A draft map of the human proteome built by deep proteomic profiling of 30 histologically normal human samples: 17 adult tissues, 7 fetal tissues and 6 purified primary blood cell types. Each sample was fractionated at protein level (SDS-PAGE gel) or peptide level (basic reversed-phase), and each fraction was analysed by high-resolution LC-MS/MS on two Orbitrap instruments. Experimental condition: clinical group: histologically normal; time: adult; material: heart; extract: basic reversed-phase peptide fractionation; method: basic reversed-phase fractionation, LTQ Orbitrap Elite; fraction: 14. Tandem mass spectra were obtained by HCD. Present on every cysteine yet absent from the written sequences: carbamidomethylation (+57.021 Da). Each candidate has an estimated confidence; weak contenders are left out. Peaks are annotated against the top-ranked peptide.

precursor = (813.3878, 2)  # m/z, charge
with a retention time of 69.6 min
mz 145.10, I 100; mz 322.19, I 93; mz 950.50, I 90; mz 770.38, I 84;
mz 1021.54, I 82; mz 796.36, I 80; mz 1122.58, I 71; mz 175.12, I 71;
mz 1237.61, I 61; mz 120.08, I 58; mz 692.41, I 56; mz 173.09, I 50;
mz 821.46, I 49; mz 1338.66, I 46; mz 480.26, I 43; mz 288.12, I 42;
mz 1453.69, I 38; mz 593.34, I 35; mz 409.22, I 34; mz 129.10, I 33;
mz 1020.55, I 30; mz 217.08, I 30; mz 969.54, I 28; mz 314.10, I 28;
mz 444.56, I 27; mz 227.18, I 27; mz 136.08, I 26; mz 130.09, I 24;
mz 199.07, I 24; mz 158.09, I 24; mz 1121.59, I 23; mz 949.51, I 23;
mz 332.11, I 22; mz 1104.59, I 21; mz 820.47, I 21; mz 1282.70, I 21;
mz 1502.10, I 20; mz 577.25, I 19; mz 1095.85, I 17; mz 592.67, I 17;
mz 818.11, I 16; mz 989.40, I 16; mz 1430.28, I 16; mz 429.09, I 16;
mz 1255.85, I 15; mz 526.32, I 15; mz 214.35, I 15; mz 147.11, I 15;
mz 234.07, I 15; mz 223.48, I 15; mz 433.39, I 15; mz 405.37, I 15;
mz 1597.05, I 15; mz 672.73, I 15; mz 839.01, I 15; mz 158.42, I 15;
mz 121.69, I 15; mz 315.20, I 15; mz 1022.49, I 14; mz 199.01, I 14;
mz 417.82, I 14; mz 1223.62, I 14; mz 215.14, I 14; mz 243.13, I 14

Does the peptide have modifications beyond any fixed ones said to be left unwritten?
Yes, it has deamidation on Q9.

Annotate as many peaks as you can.
y1 +R: 175.12
y2 +F: 322.19
y3 +S: 409.22
y4 +A: 480.26
y5 +I: 593.34
y6 +V: 692.41
y7 +Q(deam): 821.46
y8 +E: 950.50
y9 +A: 1021.54
y10 +T: 1122.58
y11 +D: 1237.61
y12 +T: 1338.66
y13 +D: 1453.69
b2 +TA: 173.09
b3 +D: 288.12
y1-NH3: 158.09
a2: 145.10
DT-H2O internal: 199.07
DT internal: 217.08
DTD-H2O internal: 314.10
DTD internal: 332.11
immonium F: 120.08

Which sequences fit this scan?
TADTDTAEQ(deam)VIASFR
Match confidence: firm
Alternative assignments: none in contention

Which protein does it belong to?
Alpha-actinin-2 (ACTN2, P35609), residues 822 to 836.

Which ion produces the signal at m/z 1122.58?
Identity of m/z 1122.58: y10 - the last 10 residues (TAEQVIASFR), charge 1+.

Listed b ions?
b2 and b3.